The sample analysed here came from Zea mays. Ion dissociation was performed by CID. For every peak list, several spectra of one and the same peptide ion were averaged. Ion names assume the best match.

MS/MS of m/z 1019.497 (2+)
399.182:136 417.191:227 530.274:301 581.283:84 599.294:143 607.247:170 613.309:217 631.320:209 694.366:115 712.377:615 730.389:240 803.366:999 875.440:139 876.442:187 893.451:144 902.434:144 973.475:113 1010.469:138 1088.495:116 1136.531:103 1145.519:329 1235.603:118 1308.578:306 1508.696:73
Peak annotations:
mz,ion
607.247,y5
803.366,y7 +PV
902.434,y8 +V
973.475,y9 +A
1088.495,y10 +D
1145.519,y11 +G
1308.578,y12 +Y
1508.696,y14 +TV
417.191,b4
530.274,b5 +I
631.320,b6 +T
730.389,b7 +V
893.451,b8 +Y
1136.531,b11 +GDA
1235.603,b12 +V
399.182,b4-H2O
613.309,b6-H2O
712.377,b7-H2O
875.440,b8-H2O
1010.469,p-H2O^2
Putative peptide: TDTVITVYGDAVPVSDEEK [0.99]
Chemical formula: C88H140N20O35 | Intensity explained: 90% | Cleavages seen: 10 of 18